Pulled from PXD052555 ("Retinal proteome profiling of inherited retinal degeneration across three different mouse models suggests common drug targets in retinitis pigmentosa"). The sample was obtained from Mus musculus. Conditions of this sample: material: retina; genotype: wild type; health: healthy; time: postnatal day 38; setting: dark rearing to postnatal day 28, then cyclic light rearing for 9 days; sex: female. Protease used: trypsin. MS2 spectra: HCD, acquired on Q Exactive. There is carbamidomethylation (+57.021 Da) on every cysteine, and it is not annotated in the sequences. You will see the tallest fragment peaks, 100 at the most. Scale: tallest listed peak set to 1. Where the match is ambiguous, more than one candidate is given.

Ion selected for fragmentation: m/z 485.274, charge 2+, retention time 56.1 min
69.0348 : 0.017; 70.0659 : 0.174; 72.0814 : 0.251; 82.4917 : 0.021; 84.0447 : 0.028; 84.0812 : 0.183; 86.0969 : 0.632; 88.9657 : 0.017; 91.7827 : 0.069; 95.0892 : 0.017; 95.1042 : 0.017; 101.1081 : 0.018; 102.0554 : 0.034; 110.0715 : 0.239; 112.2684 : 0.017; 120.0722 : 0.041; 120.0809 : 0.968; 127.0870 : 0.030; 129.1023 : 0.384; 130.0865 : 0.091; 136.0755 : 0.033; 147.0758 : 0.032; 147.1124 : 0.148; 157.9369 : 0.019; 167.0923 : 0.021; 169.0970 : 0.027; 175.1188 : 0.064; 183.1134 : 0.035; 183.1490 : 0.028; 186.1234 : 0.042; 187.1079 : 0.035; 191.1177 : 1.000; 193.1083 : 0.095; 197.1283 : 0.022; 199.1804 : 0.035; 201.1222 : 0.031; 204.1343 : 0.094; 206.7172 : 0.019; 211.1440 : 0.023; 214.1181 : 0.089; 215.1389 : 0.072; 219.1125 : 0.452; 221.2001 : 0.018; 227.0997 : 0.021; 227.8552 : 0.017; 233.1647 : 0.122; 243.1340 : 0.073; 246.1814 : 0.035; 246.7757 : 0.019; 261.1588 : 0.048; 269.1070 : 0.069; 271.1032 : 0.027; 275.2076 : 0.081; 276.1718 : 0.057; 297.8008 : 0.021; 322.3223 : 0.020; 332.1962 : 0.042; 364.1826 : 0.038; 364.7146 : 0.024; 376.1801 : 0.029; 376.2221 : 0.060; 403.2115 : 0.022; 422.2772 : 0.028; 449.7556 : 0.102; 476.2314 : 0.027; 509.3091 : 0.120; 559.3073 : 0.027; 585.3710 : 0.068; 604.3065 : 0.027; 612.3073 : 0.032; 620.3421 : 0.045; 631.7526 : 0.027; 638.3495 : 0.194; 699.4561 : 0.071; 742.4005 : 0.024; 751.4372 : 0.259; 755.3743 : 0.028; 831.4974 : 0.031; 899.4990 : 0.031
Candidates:
1. AFLESFKK (confident)
Modifications: none
Chemical formula: C47H72N10O12
Intensity explained: 69%
Bond coverage: 7 of 7
Source protein: Peripherin-2 (Prph2, P15499)
What each peak is: 84.0447 Imm-E-H2O, 84.0812 Imm-K-NH3, 86.0969 Imm-L/I, 101.1081 Imm-K, 102.0554 Imm-E, 120.0809 Imm-F, 129.1023 y1-H2O, 130.0865 y1-NH3, 147.1124 y1, 191.1177 a2, 215.1389 int(LE-CO), 219.1125 b2, 233.1647 int(FL-CO), 243.1340 int(LE), 261.1588 int(FL), 275.2076 y2, 276.1718 int(FK), 332.1962 b3, 376.2221 y6²⁺, 403.2115 b7-H2O²⁺, 422.2772 y3, 449.7556 y7²⁺, 509.3091 y4, 620.3421 y5-H2O, 638.3495 y5, 751.4372 y6